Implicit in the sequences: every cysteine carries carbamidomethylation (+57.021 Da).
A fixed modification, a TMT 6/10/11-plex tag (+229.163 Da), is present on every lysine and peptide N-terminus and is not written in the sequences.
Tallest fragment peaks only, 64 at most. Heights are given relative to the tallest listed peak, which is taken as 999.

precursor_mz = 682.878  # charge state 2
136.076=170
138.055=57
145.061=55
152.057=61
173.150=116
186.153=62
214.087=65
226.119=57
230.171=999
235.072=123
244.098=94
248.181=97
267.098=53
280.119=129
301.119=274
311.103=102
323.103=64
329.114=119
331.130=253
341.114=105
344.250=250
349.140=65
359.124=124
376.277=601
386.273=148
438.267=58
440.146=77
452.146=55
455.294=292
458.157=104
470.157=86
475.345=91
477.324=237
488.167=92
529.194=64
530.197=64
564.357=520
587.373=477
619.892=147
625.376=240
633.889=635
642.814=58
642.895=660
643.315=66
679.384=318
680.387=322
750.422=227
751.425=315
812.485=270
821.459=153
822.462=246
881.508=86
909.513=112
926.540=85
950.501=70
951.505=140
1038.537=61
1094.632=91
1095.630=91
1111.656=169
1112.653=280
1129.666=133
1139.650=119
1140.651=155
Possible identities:
* VQ(+0.98)RHAS(+79.97)K [80%]
* PEASM(+15.99)EVK [5%]
Assigned peaks, taking the likeliest candidate: 230.171 -> whole tag, 376.277 -> y(1)+, 633.889 -> prec-H3PO4++, 751.425 -> b(4)+, 822.462 -> b(5)+

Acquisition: The sample derives from Mus musculus. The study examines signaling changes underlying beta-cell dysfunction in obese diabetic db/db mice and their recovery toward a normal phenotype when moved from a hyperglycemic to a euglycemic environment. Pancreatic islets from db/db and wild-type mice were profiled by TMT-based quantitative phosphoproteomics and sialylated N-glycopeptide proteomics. Recorded for this sample: strain: C57BL/6J; material: pancreatic islets.